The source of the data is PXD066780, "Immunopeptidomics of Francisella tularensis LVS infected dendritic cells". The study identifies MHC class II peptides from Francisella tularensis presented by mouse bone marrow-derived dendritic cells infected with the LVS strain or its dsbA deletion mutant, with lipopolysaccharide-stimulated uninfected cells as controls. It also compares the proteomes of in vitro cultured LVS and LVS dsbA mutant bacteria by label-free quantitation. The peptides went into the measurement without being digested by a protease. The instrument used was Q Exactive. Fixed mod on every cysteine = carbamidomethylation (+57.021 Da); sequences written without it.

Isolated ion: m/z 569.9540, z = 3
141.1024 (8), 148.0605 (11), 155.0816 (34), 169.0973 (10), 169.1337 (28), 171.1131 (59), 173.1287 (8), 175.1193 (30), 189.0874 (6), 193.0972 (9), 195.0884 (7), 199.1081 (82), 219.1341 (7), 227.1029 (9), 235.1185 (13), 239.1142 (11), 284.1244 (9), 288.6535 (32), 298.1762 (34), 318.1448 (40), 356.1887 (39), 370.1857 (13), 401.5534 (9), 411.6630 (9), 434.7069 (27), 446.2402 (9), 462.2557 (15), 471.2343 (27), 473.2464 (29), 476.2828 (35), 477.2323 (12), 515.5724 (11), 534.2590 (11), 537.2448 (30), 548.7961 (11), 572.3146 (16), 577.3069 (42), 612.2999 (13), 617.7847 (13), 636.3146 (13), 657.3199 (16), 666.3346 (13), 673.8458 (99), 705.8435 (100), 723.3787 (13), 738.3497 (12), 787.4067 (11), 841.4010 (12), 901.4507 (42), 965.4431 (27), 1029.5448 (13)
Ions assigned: y1 at 175.1193 | y4 at 537.2448 | y5 at 636.3146 | y8 at 965.4431 | y11²⁺ at 657.3199 | y12²⁺ at 705.8435 | b2 at 199.1081 | b3 at 298.1762 | y4-CH4SO at 473.2464 | y5-CH4SO at 572.3146 | y7-CH4SO at 787.4067 | y8-CH4SO at 901.4507 | y9-CH4SO at 1029.5448 | y12-CH4SO²⁺ at 673.8458 | b11-H2O²⁺ at 577.3069 | a2 at 171.1131 | int PGY at 318.1448 | int PGYK at 446.2402
First choice: TPVPGYKNNTVNTM(ox)R
How sure: 99%
PTMs: oxidation on M14 | Calculated monoisotopic mass: 1706.8410 Da | Explained intensity: 58% | Backbone bonds with an ion: 7 of 14 | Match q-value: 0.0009 | Protein: Glycogen phosphorylase, brain form (Pygb, Q8CI94) | Protein positions: 229-243 | Observed mass: 1706.840 Da | Order taken from the database: T1-P2, G5-K7, N8-T10, N12-M14